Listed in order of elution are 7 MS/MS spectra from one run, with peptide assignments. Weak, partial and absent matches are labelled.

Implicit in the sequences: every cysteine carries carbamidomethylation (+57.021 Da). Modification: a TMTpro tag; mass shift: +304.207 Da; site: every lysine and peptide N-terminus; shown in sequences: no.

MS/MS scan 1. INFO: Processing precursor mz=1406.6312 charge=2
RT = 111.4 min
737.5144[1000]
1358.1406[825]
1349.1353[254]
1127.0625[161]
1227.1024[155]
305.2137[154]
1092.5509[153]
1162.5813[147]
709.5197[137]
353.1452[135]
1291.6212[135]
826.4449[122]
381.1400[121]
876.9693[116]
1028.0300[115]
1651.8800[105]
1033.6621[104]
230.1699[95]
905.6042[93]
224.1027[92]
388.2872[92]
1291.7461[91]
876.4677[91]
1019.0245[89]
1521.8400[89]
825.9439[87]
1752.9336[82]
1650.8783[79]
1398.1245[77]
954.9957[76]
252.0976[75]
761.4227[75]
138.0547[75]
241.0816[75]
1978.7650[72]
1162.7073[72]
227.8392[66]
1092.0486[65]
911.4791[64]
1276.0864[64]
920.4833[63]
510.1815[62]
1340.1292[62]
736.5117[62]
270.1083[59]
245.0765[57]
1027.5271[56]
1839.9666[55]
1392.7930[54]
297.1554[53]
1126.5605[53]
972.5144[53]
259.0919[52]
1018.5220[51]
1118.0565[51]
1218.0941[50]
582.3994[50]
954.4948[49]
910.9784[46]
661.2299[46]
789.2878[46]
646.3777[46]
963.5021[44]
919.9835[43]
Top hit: KPAQEETEETSSQES(ph)AEED (very likely)
Fragment annotation:
737.5144[1000] b1
1358.1406[825] none
1349.1353[254] none
1127.0625[161] none
1227.1024[155] none
305.2137[154] whole tag
1092.5509[153] b14²⁺ 13C
1162.5813[147] none
709.5197[137] a1
353.1452[135] none
1291.6212[135] none
826.4449[122] b9²⁺ 13C
381.1400[121] none
876.9693[116] b10²⁺ 13C
1028.0300[115] b13²⁺ 13C
1651.8800[105] b9 13C
1033.6621[104] b4
230.1699[95] none
905.6042[93] b3
224.1027[92] none
388.2872[92] none
1291.7461[91] b6
876.4677[91] b10²⁺
1019.0245[89] b13-H2O²⁺ 13C
1521.8400[89] b8
825.9439[87] b9²⁺
1752.9336[82] none
1650.8783[79] b9
1398.1245[77] precursor-NH3²⁺
954.9957[76] b12-H2O²⁺ 13C
252.0976[75] none
761.4227[75] none
138.0547[75] none
241.0816[75] EE-H2O internal
1978.7650[72] none
1162.7073[72] b5
227.8392[66] none
1092.0486[65] b14²⁺
911.4791[64] b11-H2O²⁺ 13C
1276.0864[64] none
920.4833[63] b11²⁺ 13C
510.1815[62] none
1340.1292[62] none
736.5117[62] none
270.1083[59] none
245.0765[57] y2-H2O
1027.5271[56] b13²⁺
1839.9666[55] none
1392.7930[54] b7
297.1554[53] PAQ internal
1126.5605[53] b15-H3PO4²⁺
972.5144[53] none
259.0919[52] EE internal
1018.5220[51] b13-H2O²⁺
1118.0565[51] none
1218.0941[50] none
582.3994[50] none
954.4948[49] b12-H2O²⁺
910.9784[46] b11-H2O²⁺
661.2299[46] y6-H3PO4
789.2878[46] y7-H3PO4
646.3777[46] none
963.5021[44] b12²⁺
919.9835[43] b11²⁺

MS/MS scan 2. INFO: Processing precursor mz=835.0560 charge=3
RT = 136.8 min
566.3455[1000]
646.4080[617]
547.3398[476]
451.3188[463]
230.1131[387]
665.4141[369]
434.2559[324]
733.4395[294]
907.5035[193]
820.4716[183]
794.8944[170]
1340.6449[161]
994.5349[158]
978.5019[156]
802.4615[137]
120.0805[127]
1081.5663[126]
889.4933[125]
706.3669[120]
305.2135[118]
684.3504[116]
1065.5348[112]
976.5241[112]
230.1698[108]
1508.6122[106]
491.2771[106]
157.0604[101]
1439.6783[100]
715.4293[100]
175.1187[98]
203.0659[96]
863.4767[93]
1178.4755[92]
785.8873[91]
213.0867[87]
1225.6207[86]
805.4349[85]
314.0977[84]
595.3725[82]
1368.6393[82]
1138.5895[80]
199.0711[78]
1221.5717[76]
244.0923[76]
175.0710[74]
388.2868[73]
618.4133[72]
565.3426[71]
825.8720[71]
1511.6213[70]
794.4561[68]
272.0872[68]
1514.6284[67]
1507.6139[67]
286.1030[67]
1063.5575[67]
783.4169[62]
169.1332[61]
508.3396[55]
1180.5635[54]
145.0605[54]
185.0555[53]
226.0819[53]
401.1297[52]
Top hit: ELVSSSSSGSDSDS(ph)EVDK (very likely)
Fragment annotation:
566.3455[1000] y2
646.4080[617] b3
547.3398[476] b2
451.3188[463] y1
230.1131[387] none
665.4141[369] y3
434.2559[324] b1
733.4395[294] b4
907.5035[193] b6
820.4716[183] b5
794.8944[170] none
1340.6449[161] b11
994.5349[158] b7
978.5019[156] y6-H3PO4
802.4615[137] b5-H2O
120.0805[127] none
1081.5663[126] b8
889.4933[125] b6-H2O
706.3669[120] none
305.2135[118] whole tag
684.3504[116] none
1065.5348[112] y7-H3PO4
976.5241[112] b7-H2O
230.1698[108] none
1508.6122[106] none
491.2771[106] none
157.0604[101] SS-H2O internal
1439.6783[100] none
715.4293[100] b4-H2O
175.1187[98] none
203.0659[96] SD internal
863.4767[93] y5-H3PO4
1178.4755[92] none
785.8873[91] none
213.0867[87] none
1225.6207[86] b10
805.4349[85] none
314.0977[84] none
595.3725[82] none
1368.6393[82] none
1138.5895[80] b9
199.0711[78] none
1221.5717[76] none
244.0923[76] none
175.0710[74] SS internal
388.2868[73] none
618.4133[72] a3
565.3426[71] none
825.8720[71] none
1511.6213[70] none
794.4561[68] y4
272.0872[68] none
1514.6284[67] none
1507.6139[67] none
286.1030[67] none
1063.5575[67] b8-H2O
783.4169[62] none
169.1332[61] none
508.3396[55] none
1180.5635[54] y8-H3PO4
145.0605[54] SG internal
185.0555[53] SD-H2O internal
226.0819[53] none
401.1297[52] none

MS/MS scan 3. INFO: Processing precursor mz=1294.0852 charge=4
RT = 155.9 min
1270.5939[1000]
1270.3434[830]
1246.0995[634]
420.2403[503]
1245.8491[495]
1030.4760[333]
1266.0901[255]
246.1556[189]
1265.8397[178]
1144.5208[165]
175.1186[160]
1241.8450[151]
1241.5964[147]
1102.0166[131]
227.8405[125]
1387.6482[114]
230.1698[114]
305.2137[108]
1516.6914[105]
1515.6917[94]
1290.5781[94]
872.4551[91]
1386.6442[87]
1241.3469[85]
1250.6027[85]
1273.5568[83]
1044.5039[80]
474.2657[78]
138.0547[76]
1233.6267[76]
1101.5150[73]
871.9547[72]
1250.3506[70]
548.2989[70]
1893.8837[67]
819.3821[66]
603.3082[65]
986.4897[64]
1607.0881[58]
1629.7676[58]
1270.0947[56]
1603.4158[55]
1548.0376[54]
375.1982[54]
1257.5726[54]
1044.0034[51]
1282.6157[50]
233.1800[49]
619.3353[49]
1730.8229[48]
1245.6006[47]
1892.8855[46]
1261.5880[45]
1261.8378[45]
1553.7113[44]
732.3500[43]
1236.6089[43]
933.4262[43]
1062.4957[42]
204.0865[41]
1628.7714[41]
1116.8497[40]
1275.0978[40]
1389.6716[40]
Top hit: NQATS(ph)ATSEKDNDDDQS(ph)DKGTYTIELENPNSEEVEAR (long shot); or NQAT(ph)SATSEKDNDDDQS(ph)DKGTYTIELENPNSEEVEAR (long shot); or NQATS(ph)ATS(ph)EKDNDDDQSDKGTYTIELENPNSEEVEAR (long shot); or NQAT(ph)SATS(ph)EKDNDDDQSDKGTYTIELENPNSEEVEAR (long shot)
Same sequence; the site is what is uncertain.
Fragment annotation for the leading candidate:
1270.5939[1000] none
1270.3434[830] none
1246.0995[634] none
420.2403[503] none
1245.8491[495] none
1030.4760[333] y9
1266.0901[255] none
246.1556[189] y2
1265.8397[178] none
1144.5208[165] y10
175.1186[160] y1
1241.8450[151] none
1241.5964[147] none
1102.0166[131] none
227.8405[125] none
1387.6482[114] y12 13C
230.1698[114] none
305.2137[108] whole tag
1516.6914[105] y13 13C
1515.6917[94] y13
1290.5781[94] none
872.4551[91] none
1386.6442[87] y12
1241.3469[85] none
1250.6027[85] none
1273.5568[83] y11
1044.5039[80] none
474.2657[78] y4
138.0547[76] none
1233.6267[76] y19-NH3²⁺
1101.5150[73] none
871.9547[72] none
1250.3506[70] none
548.2989[70] none
1893.8837[67] y16 13C
819.3821[66] y7
603.3082[65] y5
986.4897[64] none
1607.0881[58] none
1629.7676[58] y14 13C
1270.0947[56] none
1603.4158[55] none
1548.0376[54] none
375.1982[54] y3
1257.5726[54] none
1044.0034[51] none
1282.6157[50] none
233.1800[49] none
619.3353[49] none
1730.8229[48] none
1245.6006[47] none
1892.8855[46] y16
1261.5880[45] none
1261.8378[45] none
1553.7113[44] none
732.3500[43] y6
1236.6089[43] none
933.4262[43] y8
1062.4957[42] none
204.0865[41] none
1628.7714[41] y14
1116.8497[40] none
1275.0978[40] none
1389.6716[40] none

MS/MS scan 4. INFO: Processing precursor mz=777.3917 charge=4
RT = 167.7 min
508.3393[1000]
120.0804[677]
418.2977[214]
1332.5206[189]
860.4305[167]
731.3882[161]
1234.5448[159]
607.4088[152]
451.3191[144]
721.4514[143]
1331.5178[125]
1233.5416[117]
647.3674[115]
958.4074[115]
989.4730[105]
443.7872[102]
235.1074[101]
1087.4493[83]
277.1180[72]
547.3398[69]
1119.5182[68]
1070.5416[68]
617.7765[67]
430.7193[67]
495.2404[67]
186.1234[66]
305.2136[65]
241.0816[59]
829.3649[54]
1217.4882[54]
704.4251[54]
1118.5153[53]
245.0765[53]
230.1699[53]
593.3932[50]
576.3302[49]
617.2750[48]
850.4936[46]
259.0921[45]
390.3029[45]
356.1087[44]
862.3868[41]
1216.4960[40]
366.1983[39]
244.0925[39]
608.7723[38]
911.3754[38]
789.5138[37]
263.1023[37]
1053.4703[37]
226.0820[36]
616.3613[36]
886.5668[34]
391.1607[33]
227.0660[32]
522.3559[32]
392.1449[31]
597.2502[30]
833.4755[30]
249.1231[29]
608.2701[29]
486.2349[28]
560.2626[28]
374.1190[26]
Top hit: AEAAPES(ph)QPPASEDLEVDPPVAAK (likely); or AEAAPESQPPAS(ph)EDLEVDPPVAAK (long shot)
Same sequence; the site is what is uncertain.
Fragment annotation for the leading candidate:
508.3393[1000] none
120.0804[677] none
418.2977[214] none
1332.5206[189] none
860.4305[167] none
731.3882[161] none
1234.5448[159] none
607.4088[152] none
451.3191[144] y1
721.4514[143] none
1331.5178[125] none
1233.5416[117] none
647.3674[115] b4
958.4074[115] none
989.4730[105] none
443.7872[102] y6²⁺
235.1074[101] none
1087.4493[83] none
277.1180[72] none
547.3398[69] none
1119.5182[68] none
1070.5416[68] b8-H3PO4
617.7765[67] none
430.7193[67] none
495.2404[67] none
186.1234[66] none
305.2136[65] whole tag
241.0816[59] none
829.3649[54] none
1217.4882[54] none
704.4251[54] none
1118.5153[53] none
245.0765[53] none
230.1699[53] none
593.3932[50] y3
576.3302[49] b3
617.2750[48] none
850.4936[46] none
259.0921[45] none
390.3029[45] none
356.1087[44] none
862.3868[41] none
1216.4960[40] none
366.1983[39] none
244.0925[39] none
608.7723[38] none
911.3754[38] none
789.5138[37] y5
263.1023[37] none
1053.4703[37] none
226.0820[36] none
616.3613[36] none
886.5668[34] y6
391.1607[33] none
227.0660[32] none
522.3559[32] y2
392.1449[31] none
597.2502[30] none
833.4755[30] none
249.1231[29] none
608.2701[29] none
486.2349[28] none
560.2626[28] none
374.1190[26] none

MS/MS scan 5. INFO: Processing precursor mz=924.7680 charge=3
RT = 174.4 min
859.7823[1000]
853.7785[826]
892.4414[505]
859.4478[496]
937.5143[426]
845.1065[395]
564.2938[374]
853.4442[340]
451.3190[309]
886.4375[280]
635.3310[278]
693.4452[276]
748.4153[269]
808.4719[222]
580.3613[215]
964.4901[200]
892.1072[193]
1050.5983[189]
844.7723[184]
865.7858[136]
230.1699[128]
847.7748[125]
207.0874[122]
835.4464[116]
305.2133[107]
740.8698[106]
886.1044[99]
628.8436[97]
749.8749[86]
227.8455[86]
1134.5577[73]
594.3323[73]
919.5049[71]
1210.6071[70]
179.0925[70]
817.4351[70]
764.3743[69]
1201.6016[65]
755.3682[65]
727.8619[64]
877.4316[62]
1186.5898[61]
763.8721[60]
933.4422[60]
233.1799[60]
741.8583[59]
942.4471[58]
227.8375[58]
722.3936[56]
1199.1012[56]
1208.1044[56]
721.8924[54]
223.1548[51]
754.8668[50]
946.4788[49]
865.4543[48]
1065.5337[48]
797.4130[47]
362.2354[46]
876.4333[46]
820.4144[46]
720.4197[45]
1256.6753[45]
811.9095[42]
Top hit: GSDALSETS(ph)SVS(ph)HIEDLEK (very likely); or GSDALSETSS(ph)VS(ph)HIEDLEK (long shot)
Same sequence; the site is what is uncertain.
Fragment annotation for the leading candidate:
859.7823[1000] none
853.7785[826] none
892.4414[505] precursor-H3PO4³⁺ 13C
859.4478[496] none
937.5143[426] y5
845.1065[395] none
564.2938[374] b3
853.4442[340] none
451.3190[309] y1
886.4375[280] none
635.3310[278] b4
693.4452[276] y3
748.4153[269] b5
808.4719[222] y4
580.3613[215] y2
964.4901[200] b7
892.1072[193] precursor-H3PO4³⁺
1050.5983[189] y6
844.7723[184] none
865.7858[136] none
230.1699[128] none
847.7748[125] none
207.0874[122] none
835.4464[116] b6
305.2133[107] whole tag
740.8698[106] none
886.1044[99] none
628.8436[97] y8-H3PO4²⁺
749.8749[86] none
227.8455[86] none
1134.5577[73] b9-H3PO4
594.3323[73] y7²⁺
919.5049[71] y5-H2O
1210.6071[70] none
179.0925[70] none
817.4351[70] b6-H2O
764.3743[69] none
1201.6016[65] none
755.3682[65] none
727.8619[64] none
877.4316[62] none
1186.5898[61] none
763.8721[60] none
933.4422[60] none
233.1799[60] none
741.8583[59] none
942.4471[58] none
227.8375[58] none
722.3936[56] y10-H3PO4²⁺ 13C
1199.1012[56] none
1208.1044[56] none
721.8924[54] y10-H3PO4²⁺
223.1548[51] none
754.8668[50] none
946.4788[49] b7-H2O
865.4543[48] none
1065.5337[48] b8
797.4130[47] none
362.2354[46] b1
876.4333[46] none
820.4144[46] none
720.4197[45] a5
1256.6753[45] y8-H3PO4
811.9095[42] none

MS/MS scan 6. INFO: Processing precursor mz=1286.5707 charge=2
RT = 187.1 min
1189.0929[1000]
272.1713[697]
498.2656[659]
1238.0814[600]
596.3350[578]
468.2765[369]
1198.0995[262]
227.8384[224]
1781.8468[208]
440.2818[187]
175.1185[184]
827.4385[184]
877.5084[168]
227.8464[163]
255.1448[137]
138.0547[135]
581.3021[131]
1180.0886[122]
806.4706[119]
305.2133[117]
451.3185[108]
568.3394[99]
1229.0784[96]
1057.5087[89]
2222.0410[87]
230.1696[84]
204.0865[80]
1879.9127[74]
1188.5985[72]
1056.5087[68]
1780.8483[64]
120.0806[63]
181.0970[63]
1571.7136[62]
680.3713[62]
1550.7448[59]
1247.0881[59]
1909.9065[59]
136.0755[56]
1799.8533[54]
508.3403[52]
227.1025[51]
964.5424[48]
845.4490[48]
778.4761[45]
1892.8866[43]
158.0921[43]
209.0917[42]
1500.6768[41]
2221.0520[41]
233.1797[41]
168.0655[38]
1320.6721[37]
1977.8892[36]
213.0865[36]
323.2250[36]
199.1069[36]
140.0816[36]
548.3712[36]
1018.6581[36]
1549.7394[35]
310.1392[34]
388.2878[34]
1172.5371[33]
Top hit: YQPLASTAS(ph)DNDFVT(ph)PEPR (toss-up); or YQPLAST(ph)ASDNDFVT(ph)PEPR (toss-up)
Same sequence; the site is what is uncertain.
Fragment annotation for the leading candidate:
1189.0929[1000] none
272.1713[697] y2
498.2656[659] y4
1238.0814[600] none
596.3350[578] b2
468.2765[369] b1
1198.0995[262] none
227.8384[224] none
1781.8468[208] none
440.2818[187] a1
175.1185[184] y1
827.4385[184] y7-H3PO4
877.5084[168] b5
227.8464[163] none
255.1448[137] y2-NH3
138.0547[135] none
581.3021[131] y5-H3PO4
1180.0886[122] none
806.4706[119] b4
305.2133[117] whole tag
451.3185[108] none
568.3394[99] a2
1229.0784[96] none
1057.5087[89] y9-H3PO4 13C
2222.0410[87] none
230.1696[84] none
204.0865[80] none
1879.9127[74] none
1188.5985[72] none
1056.5087[68] y9-H3PO4
1780.8483[64] none
120.0806[63] Imm-F
181.0970[63] none
1571.7136[62] none
680.3713[62] y6-H3PO4
1550.7448[59] b12-H3PO4 13C
1247.0881[59] none
1909.9065[59] none
136.0755[56] Imm-Y
1799.8533[54] none
508.3403[52] none
227.1025[51] PE internal
964.5424[48] b6
845.4490[48] none
778.4761[45] a4
1892.8866[43] none
158.0921[43] y1-NH3
209.0917[42] PE-H2O internal
1500.6768[41] none
2221.0520[41] none
233.1797[41] none
168.0655[38] none
1320.6721[37] b10-H3PO4
1977.8892[36] none
213.0865[36] none
323.2250[36] none
199.1069[36] PE-CO internal
140.0816[36] none
548.3712[36] none
1018.6581[36] none
1549.7394[35] b12-H3PO4
310.1392[34] none
388.2878[34] none
1172.5371[33] none

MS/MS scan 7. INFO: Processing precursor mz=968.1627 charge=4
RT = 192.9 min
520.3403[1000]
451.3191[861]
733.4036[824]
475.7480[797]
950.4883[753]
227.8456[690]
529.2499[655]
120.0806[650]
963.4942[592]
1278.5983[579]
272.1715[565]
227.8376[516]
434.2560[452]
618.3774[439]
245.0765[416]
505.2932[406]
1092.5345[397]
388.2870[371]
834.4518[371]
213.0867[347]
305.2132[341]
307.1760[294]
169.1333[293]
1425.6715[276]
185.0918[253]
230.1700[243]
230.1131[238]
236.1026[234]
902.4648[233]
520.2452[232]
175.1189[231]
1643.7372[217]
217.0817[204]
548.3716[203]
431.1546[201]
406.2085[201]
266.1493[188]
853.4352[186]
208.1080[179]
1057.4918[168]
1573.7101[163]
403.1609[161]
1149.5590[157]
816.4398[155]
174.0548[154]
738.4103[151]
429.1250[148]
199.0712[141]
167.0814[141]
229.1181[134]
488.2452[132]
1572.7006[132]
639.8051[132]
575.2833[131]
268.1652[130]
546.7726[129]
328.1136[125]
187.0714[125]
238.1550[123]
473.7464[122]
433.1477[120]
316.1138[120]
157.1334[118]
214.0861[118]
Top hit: EALDTEEGEFMACS(ph)PVALDES(ph)DPDWCK (very likely)
Fragment annotation:
520.3403[1000] none
451.3191[861] y1
733.4036[824] b4
475.7480[797] none
950.4883[753] none
227.8456[690] none
529.2499[655] none
120.0806[650] Imm-F
963.4942[592] b6
1278.5983[579] b9
272.1715[565] none
227.8376[516] none
434.2560[452] b1
618.3774[439] b3
245.0765[416] none
505.2932[406] b2
1092.5345[397] b7
388.2870[371] none
834.4518[371] b5
213.0867[347] none
305.2132[341] whole tag
307.1760[294] none
169.1333[293] none
1425.6715[276] b10
185.0918[253] none
230.1700[243] none
230.1131[238] none
236.1026[234] none
902.4648[233] none
520.2452[232] none
175.1189[231] none
1643.7372[217] none
217.0817[204] none
548.3716[203] none
431.1546[201] none
406.2085[201] none
266.1493[188] none
853.4352[186] none
208.1080[179] none
1057.4918[168] none
1573.7101[163] none
403.1609[161] none
1149.5590[157] b8
816.4398[155] b5-H2O
174.0548[154] none
738.4103[151] none
429.1250[148] none
199.0712[141] none
167.0814[141] none
229.1181[134] none
488.2452[132] none
1572.7006[132] none
639.8051[132] none
575.2833[131] none
268.1652[130] PVA internal
546.7726[129] none
328.1136[125] DPD internal
187.0714[125] none
238.1550[123] none
473.7464[122] none
433.1477[120] none
316.1138[120] EEG internal
157.1334[118] none
214.0861[118] none

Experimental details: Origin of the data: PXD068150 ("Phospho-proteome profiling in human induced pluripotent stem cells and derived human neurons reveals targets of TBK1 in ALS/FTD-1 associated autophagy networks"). The sample was taken from Homo sapiens. Cell pellets lysed in guanidine HCl, reduced, alkylated, LysC/trypsin digested, TMTpro 18-plex labelled and pooled; TiO2 phosphopeptide enrichment with flow-through kept; high-pH reversed-phase fractionation; Orbitrap LC-MS/MS with HCD MS2. The sample: method: TMTpro 18-plex, Orbitrap HCD MS2. The digest was prepared with trypsin. These are HCD spectra.